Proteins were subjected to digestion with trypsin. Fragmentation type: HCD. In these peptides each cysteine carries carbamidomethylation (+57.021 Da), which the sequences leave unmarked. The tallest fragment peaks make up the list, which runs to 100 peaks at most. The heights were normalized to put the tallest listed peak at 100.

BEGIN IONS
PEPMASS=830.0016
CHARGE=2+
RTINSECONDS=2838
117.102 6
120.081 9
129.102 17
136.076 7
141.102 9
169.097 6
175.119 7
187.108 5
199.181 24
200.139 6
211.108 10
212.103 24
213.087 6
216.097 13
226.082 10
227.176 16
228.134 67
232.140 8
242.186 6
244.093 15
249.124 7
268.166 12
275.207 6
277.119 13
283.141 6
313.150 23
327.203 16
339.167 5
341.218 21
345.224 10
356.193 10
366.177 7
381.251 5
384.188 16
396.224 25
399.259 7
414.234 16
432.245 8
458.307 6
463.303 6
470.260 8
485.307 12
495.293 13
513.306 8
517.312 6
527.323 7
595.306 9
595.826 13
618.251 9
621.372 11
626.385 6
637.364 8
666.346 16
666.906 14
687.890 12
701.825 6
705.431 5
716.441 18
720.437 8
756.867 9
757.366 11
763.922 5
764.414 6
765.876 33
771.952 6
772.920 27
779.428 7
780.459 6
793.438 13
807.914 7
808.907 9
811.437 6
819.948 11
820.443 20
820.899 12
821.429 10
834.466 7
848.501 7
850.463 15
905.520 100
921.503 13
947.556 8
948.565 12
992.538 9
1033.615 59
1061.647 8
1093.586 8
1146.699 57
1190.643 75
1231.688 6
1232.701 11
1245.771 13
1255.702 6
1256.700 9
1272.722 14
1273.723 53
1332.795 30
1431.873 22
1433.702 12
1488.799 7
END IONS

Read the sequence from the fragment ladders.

Given a precursor m/z of 830.0016 and a charge of 2+, the neutral mass equals 1657.989 Da.

Stepping through the y ions from the C-terminus, beginning from water plus a proton (19.018):
y1 175.119: +156.101 = R
y2 232.140: +57.021 = G
y3 345.224: +113.084 = L/I
y4 458.307: +113.083 = L/I
y5 621.372: +163.065 = Y
y6 720.437: +99.065 = V
y7 848.501: +128.064 = Q
y8 905.520: +57.019 = G
y9 1033.615: +128.095 = K
y10 1146.699: +113.084 = L/I
y11 1245.771: +99.072 = V
y12 1332.795: +87.024 = S
y13 1431.873: +99.078 = V
Step from the final y ion to the whole peptide (MH+): 227.12 = a gap that fits A + R, or L/I + N, or Q + V (order open)

Series: b; read from: N-terminus; start: a proton (1.007):
b2 228.134: +227.127 = a gap that fits A + R, or L/I + N, or Q + V (order open)
b3 327.203: +99.069 = V
b4 414.234: +87.031 = S
b5 513.306: +99.072 = V
b6 626.385: +113.079 = L/I

Partial sequence: <gap 227.127>VSVLKGQVYLLGR. L is written for L/I.

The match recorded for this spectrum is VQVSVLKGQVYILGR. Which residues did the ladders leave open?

VQ weighs 227.127, for the gap of 227.127.
Its calculated mass is 1657.988 Da, and the precursor gives 1657.989.

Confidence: confident, 99%
Fragment assignments: [(175.119, "y1"), (232.140, "y2"), (345.224, "y3"), (458.307, "y4"), (621.372, "y5"), (720.437, "y6"), (848.501, "y7"), (905.520, "y8"), (1033.615, "y9"), (517.312, "y9 2+"), (1146.699, "y10"), (1245.771, "y11"), (1332.795, "y12"), (666.906, "y12 2+"), (1431.873, "y13"), (716.441, "y13 2+"), (780.459, "y14 2+"), (228.134, "b2"), (327.203, "b3"), (414.234, "b4"), (513.306, "b5"), (626.385, "b6"), (771.952, "y14-NH3 2+"), (211.108, "b2-NH3"), (396.224, "b4-H2O"), (495.293, "b5-H2O"), (705.431, "b13-H2O 2+"), (200.139, "a2"), (485.307, "a5"), (399.259, "internal VSVL"), (136.076, "imm Y")]